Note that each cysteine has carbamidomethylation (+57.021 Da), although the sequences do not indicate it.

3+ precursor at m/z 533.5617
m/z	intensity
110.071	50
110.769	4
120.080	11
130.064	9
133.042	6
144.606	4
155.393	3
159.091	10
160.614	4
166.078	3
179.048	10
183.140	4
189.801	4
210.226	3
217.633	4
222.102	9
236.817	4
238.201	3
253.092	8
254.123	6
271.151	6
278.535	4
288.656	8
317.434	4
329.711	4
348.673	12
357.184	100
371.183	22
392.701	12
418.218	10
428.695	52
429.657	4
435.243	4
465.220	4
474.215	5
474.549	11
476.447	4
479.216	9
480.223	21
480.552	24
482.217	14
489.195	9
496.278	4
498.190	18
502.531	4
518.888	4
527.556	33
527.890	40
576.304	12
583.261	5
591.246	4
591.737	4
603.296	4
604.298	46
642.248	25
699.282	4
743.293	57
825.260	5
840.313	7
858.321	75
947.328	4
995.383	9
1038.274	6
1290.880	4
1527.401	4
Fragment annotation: y1 (179.048), y3 (482.217), y4 (642.248), y5 (743.293), y6 (858.321), y7 (995.383), y7^2 (498.190), b2 (271.151), b3 (418.218), b4 (604.298), b5^2 (371.183), b6^2 (428.695), b7^2 (479.216), y6-18 (840.313), b2-17 (254.123), a4 (576.304), precursor-18^3 (527.556), precursor-17^3 (527.890), internal HD (253.092), immonium H (110.071), immonium F (120.080), immonium C(cam) (133.042), immonium W (159.091)
Assignment: NRFWHDTCFRC (prob. 99%)
PTMs: only the fixed ones
Monoisotopic mass: 1597.6667 Da
Share of listed intensity explained: 61%
Backbone bonds with an ion: 8 of 10
From protein: Four and a half LIM domains protein 1 (FHL1, Q13642)
Protein's organism: Homo sapiens
Measured neutral mass: 1597.663 Da
Order not fixed by the main ion series: N1-R2, F9-R10

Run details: Organism(s): Homo sapiens. Fragmentation | HCD.